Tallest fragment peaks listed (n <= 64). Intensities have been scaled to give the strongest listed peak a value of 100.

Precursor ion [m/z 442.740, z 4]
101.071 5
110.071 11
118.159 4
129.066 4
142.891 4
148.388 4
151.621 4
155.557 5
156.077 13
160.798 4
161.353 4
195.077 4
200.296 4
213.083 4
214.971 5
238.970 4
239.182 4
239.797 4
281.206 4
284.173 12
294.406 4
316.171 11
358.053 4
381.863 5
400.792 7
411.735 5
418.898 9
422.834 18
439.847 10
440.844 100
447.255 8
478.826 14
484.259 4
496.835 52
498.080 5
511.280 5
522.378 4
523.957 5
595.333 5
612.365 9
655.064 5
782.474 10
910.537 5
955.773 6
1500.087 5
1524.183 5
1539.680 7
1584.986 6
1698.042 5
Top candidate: AGNRM[Oxidation]LAQQAVKRTAH
Match confidence: fairly high, 90%
Other candidates: none found
Backbone bonds with an ion: 6 of 15 | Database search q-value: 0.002 | Source protein: Dolichyl-diphosphooligosaccharide--protein glycosyltransferase subunit 2 (RPN2, P04844) | Protein's organism: Homo sapiens
Fragment matches:
101.071 → a2
110.071 → immonium H
129.066 → b2
156.077 → y1
447.255 → y8-NH3++
484.259 → y4
511.280 → y9-NH3++
595.333 → y5-NH3
612.365 → y5
782.474 → y7
910.537 → y8

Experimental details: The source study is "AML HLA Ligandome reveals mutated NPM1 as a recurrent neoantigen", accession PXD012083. The sample was prepared from Homo sapiens. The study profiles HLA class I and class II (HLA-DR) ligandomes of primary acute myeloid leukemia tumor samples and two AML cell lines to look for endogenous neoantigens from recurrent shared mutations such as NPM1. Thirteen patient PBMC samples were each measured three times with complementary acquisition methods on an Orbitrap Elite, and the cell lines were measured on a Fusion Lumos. Sample details: material: peripheral blood mononuclear cells; clinical group: acute myeloid leukemia; extract: HLA-bound peptides (immunoprecipitation). Enzyme: none (no digestion step). How were the ions fragmented? By HCD.